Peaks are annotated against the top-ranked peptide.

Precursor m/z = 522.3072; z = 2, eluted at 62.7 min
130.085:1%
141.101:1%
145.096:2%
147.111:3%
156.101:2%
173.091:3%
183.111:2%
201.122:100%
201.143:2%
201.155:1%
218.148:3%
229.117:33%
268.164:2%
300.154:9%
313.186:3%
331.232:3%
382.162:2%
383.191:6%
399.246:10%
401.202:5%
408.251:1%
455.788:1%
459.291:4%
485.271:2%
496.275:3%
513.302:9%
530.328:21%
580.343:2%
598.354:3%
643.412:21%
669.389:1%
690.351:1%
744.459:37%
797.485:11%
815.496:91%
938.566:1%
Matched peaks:
* 147.11 = y1
* 218.15 = y2
* 331.23 = y3
* 459.29 = y4
* 530.33 = y5
* 643.41 = y6
* 744.46 = y7
* 815.50 = y8
* 408.25 = y8++
* 229.12 = b2
* 300.15 = b3
* 401.20 = b4
* 130.09 = y1-NH3
* 797.49 = y8-H2O
* 399.25 = y8-H2O++
* 455.79 = y9-H2O++
* 383.19 = b4-H2O
* 496.28 = b5-H2O
* 201.12 = a2
* 513.30 = prec-H2O++
* 145.10 = AT-CO internal
* 173.09 = AT internal
* 313.19 = LAQ internal
Best hit: DIATLAQIAK
Confidence: secure, 99%
Formula: C46H82N12O15
Monoisotopic mass: 1042.6023 Da
Error: -2.3 ppm
Backbone bonds with an ion: 8 of 9
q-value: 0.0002
Measured neutral mass: 1042.600 Da
Order not shown by the fragments: D1-I2

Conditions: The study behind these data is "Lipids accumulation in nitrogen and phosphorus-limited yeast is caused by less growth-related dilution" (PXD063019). Species in the dataset: Yarrowia lipolytica and Rhodotorula toruloides. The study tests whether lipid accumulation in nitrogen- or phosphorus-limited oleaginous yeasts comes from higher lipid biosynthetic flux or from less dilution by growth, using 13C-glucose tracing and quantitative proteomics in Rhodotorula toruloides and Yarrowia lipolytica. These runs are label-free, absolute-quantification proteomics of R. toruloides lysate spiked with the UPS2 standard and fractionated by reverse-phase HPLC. Conditions of this sample: strain: IFO0880; material: cells; method: label-free data-dependent acquisition, Orbitrap Fusion Lumos. Protease: trypsin. Fragmentation mode: HCD.